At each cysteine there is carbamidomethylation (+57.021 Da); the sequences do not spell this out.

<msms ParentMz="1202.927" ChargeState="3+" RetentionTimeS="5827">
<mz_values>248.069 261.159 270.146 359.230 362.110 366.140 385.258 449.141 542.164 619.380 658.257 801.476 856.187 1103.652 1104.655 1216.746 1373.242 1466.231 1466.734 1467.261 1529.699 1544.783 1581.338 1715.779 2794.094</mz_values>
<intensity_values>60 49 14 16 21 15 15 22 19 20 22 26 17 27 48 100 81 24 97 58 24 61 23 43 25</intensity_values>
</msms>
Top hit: SCNSAGVGEPSEETGATTVGDRLDLPSAPGPVIPIR
Conf.: tentative, 60%
Measured neutral mass: 3605.759 Da
Peak annotations: y3 (385.258), y11 (1103.652), y12 (1216.746), y27++ (1373.242), y29++ (1466.231), b2 (248.069), b3 (362.110), b4 (449.141), b7-H2O (658.257)

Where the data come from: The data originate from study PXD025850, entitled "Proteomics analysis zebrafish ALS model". The sample was taken from Danio rerio. Digestion was done with trypsin. Tandem mass spectra were obtained on Q Exactive.